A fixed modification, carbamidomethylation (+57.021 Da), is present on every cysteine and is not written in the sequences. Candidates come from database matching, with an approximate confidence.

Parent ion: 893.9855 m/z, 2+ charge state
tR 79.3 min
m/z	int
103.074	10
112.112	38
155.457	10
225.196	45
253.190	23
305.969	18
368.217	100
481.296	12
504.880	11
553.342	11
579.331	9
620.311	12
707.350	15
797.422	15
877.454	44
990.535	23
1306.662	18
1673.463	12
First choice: (+26.02)-ILDIANMLGLSNTVMR
Match probability: 0.40
Precursor neutral mass: 1785.956 Da
Labelled peaks:
620.311: y5
707.350: y6 +S
877.454: y8 +GL
990.535: y9 +L
1306.662: y12 +ANM
253.190: b2 +(+26.02)-IL
368.217: b3 +D
481.296: b4 +I
797.422: b7 +ANM
112.112: a1
225.196: a2

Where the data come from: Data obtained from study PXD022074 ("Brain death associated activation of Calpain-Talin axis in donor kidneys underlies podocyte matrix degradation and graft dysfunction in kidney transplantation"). The sample analysed here came from Homo sapiens. The protease here was trypsin. MS used: Q Exactive HF.